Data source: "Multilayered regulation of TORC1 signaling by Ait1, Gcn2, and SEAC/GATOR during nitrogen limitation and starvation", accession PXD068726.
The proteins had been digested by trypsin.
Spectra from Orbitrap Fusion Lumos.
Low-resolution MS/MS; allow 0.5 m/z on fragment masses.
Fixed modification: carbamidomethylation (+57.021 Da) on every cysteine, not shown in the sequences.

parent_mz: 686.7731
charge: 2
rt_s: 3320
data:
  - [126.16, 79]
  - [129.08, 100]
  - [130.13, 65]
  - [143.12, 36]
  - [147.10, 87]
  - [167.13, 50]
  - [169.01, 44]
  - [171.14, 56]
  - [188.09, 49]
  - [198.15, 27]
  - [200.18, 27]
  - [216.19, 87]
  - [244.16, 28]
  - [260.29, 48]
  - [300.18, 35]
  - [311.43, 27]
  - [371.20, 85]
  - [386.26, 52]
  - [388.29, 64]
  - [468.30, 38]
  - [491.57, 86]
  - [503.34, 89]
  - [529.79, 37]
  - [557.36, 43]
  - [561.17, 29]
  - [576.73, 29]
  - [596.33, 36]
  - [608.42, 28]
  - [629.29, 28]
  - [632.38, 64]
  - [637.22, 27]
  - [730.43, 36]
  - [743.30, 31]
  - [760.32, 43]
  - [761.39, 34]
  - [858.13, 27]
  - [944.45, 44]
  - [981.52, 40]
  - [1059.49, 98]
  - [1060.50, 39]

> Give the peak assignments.
129.08	y1-H2O
147.10	y1
188.09	a2
198.15	b2-H2O
216.19	b2
260.29	y2
388.29	y3
503.34	y4
632.38	y5
760.32	y6
944.45	y8-H3PO4
1059.49	y9-H3PO4
1060.50	y9-H3PO4+i

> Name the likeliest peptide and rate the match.
NTDS(ph)DQEDQIK
Reliability: 95%

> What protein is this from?
Probable serine/threonine-protein kinase RTK1 (RTK1, Q12100), residues 57 to 67.

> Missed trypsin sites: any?
No site was missed.

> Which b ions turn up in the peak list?
b2.